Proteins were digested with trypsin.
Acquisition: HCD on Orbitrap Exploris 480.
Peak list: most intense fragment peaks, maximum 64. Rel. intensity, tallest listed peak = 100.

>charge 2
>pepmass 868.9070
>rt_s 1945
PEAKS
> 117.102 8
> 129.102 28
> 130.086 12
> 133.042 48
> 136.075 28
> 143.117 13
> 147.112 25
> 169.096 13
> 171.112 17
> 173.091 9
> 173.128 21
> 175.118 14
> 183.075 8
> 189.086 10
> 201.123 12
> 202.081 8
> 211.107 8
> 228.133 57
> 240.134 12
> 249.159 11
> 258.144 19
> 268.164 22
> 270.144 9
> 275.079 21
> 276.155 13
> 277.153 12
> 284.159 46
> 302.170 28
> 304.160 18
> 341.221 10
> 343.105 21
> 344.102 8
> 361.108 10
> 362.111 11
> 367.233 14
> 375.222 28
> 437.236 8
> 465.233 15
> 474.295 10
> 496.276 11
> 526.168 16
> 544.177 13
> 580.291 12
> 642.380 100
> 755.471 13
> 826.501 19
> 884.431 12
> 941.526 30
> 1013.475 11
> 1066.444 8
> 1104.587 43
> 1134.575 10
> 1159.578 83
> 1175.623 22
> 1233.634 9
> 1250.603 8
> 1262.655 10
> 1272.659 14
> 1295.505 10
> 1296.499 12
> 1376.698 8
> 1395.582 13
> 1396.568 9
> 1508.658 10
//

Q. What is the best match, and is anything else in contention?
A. {"EAC[Carbamidomethyl]NSAYDALPAVVEK": "very strong"}

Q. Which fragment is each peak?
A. y1-H2O (129.102) | y1-NH3 (130.086) | immonium C(cam) (133.042) | immonium Y (136.075) | y1 (147.112) | a2 (173.091) | b2-H2O (183.075) | y2-H2O (258.144) | int. PAV (268.164) | y2 (276.155) | b3-H2O (343.105) | int. C[Carbamidomethyl]NS-H2O (344.102) | int. C[Carbamidomethyl]NS (362.111) | int. PAVV (367.233) | y3 (375.222) | y4 (474.295) | int. PAVVE (496.276) | b5-H2O (544.177) | y6 (642.380) | y7 (755.471) | y8 (826.501) | y9 (941.526) | y10 (1104.587) | y11 (1175.623) | y12 (1262.655) | y13 (1376.698)

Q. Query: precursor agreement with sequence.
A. Expected m/z 868.9116; deviation -5.3 ppm.

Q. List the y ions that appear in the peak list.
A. y1, y2, y3, y4, y6, y7, y8, y9, y10, y11, y12 and y13.